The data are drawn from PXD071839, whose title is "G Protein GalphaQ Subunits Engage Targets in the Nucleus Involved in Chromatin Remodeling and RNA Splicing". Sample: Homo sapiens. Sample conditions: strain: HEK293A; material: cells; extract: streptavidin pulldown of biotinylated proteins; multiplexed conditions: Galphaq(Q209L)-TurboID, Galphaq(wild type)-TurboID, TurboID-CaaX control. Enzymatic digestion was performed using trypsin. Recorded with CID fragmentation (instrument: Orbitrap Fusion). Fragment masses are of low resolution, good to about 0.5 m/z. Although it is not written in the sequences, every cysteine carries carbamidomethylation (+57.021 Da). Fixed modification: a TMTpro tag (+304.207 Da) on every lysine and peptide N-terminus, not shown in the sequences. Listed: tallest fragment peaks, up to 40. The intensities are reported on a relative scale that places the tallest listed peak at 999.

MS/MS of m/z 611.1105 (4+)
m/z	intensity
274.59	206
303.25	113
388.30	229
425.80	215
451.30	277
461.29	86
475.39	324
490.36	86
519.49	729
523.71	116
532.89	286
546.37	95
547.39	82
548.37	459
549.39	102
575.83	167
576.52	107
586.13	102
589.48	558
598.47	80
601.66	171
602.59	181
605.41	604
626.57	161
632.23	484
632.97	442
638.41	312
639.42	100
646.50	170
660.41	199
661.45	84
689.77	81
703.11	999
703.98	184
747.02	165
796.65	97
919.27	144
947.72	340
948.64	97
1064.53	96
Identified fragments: 451.30 -> y1; 548.37 -> y2; 605.41 -> y3; 303.25 -> y3(2+); 519.49 -> y4(2+); 632.97 -> y6(2+); 689.77 -> y7(2+); 747.02 -> y8(2+); 796.65 -> y9(2+); 638.41 -> b3; 475.39 -> b6(2+); 1064.53 -> b7; 532.89 -> b7(2+); 589.48 -> b8(2+); 646.50 -> b9(2+); 703.11 -> b10(2+); 919.27 -> b11(2+); 947.72 -> b12(2+); 549.39 -> y2 iso1; 639.42 -> b3 iso1
Peptide: VSM(+15.99)PDVDLNLKGPK
Certainty: 99%
Calculated mass: 2440.4181 Da | Mass error: -2.1 ppm | Explained intensity: 67% | Protein: Neuroblast differentiation-associated protein AHNAK (AHNAK, Q09666) | Residues: 1781-1794 | Organism: Homo sapiens | Measured neutral mass: 2440.413 Da